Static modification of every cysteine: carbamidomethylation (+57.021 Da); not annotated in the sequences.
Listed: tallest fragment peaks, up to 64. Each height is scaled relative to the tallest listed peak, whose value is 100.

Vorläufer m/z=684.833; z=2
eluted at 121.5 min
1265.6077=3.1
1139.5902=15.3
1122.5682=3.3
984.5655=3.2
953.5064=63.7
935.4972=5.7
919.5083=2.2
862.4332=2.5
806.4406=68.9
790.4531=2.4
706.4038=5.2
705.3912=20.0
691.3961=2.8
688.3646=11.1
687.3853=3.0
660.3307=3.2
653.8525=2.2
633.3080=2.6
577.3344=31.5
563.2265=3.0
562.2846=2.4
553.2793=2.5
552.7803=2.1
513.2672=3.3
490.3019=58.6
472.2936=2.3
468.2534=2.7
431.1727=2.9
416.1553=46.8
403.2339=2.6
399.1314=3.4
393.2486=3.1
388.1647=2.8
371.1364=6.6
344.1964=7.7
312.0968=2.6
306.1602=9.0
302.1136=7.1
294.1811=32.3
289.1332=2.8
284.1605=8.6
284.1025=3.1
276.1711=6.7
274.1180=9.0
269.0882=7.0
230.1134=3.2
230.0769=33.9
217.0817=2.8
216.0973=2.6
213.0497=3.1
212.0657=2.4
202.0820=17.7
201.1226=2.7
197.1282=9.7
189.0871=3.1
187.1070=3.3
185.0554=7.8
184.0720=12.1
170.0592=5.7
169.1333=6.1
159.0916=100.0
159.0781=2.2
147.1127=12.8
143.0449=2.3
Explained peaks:
y1: 147.11
y2: 294.18
y3: 393.25
y4: 490.30
y5: 577.33
y6: 705.39
y7: 806.44
y8: 953.51
y9: 1139.59
b2: 230.08
b3: 416.16
b4: 563.23
y2-H2O: 276.17
y4-H2O: 472.29
y6-H2O: 687.39
y6-NH3: 688.36
y6-H2O^2: 344.20
y8-H2O: 935.50
y8-H2O^2: 468.25
y9-NH3: 1122.57
b2-H2O: 212.07
b2-NH3: 213.05
b3-NH3: 399.13
a2: 202.08
a3: 388.16
internal PV-CO: 169.13
internal PV: 197.13
internal QS: 216.10
internal TQ: 230.11
internal DW-CO: 274.12
internal SPV: 284.16
internal DW: 302.11
imm(W): 159.09
Call: NDWFTQSPVFK (prob. 0.99)
Chemical formula: C65H89N15O18
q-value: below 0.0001
Species: Bdellovibrio bacteriovorus
Observed mass: 1367.651 Da
Order taken from the database: N1-D2

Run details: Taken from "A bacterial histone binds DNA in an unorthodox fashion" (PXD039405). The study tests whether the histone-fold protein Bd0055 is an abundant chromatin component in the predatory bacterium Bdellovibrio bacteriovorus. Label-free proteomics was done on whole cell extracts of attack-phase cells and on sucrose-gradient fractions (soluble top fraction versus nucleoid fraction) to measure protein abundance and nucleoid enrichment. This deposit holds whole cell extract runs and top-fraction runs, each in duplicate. Sample details: organism: Bdellovibrio bacteriovorus; material: cells; extract: whole cell extract; method: Q Exactive, HCD, 120 min gradient. Enzymatic digestion was performed using trypsin. Fragmented using HCD.